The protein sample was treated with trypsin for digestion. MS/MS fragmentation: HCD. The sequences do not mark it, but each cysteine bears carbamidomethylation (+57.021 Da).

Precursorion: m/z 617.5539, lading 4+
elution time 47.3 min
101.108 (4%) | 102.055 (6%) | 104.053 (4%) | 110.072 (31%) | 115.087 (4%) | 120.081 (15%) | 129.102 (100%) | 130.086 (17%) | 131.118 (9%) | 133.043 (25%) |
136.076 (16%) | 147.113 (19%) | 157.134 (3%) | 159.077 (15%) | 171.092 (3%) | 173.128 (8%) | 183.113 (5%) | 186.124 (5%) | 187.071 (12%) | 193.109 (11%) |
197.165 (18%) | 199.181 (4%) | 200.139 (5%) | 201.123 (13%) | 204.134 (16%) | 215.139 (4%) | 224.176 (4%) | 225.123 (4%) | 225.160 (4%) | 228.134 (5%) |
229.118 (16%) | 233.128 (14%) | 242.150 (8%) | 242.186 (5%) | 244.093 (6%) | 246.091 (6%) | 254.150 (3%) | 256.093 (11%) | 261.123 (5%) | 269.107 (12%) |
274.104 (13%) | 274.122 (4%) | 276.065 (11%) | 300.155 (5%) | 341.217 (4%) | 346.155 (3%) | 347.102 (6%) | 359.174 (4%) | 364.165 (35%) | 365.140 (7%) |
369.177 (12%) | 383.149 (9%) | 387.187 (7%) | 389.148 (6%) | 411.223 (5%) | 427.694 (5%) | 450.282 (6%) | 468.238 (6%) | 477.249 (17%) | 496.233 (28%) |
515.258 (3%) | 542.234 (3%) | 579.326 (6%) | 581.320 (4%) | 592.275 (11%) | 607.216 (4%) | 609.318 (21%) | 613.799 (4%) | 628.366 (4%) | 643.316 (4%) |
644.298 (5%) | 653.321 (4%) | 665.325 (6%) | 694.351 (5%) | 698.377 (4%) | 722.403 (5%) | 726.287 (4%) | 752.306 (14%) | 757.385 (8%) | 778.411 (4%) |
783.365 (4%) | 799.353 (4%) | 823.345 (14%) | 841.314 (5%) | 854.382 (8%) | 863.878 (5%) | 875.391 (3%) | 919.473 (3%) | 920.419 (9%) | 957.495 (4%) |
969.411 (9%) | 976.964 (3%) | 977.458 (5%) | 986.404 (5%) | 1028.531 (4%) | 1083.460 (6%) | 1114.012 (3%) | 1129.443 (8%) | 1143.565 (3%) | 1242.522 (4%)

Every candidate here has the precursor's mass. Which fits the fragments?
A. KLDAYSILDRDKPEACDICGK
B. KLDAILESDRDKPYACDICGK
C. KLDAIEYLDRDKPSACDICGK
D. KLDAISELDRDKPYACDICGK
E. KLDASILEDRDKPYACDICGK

Select E (KLDASILEDRDKPYACDICGK). The counts of b and y ions that match are 8 for A, 12 for B, 9 for C, 14 for D and 16 for E.

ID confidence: 0.99
Matched peaks: 147.113 [y1], 204.134 [y2], 364.165 [y3], 477.249 [y4], 592.275 [y5], 752.306 [y6], 823.345 [y7], 986.404 [y8], 1083.460 [y9], 542.234 [y9++], 799.353 [y13++], 863.878 [y14++], 920.419 [y15++], 976.964 [y16++], 242.186 [b2], 628.366 [b6], 129.102 [y1-H2O], 130.086 [y1-NH3], 186.124 [y2-H2O], 346.155 [y3-H2O], 224.176 [b2-H2O], 225.160 [b2-NH3], 411.223 [b4-NH3], 101.108 [a1], 256.093 [int DAS-H2O], 274.104 [int DAS], 300.155 [int LDA], 347.102 [int ACD], 387.187 [int LDAS], 389.148 [int CDI], 515.258 [int DRDK], 607.216 [int PYACD], 102.055 [imm E], 133.043 [imm C(cam)], 136.076 [imm Y], 977.458 [y16++ isotope]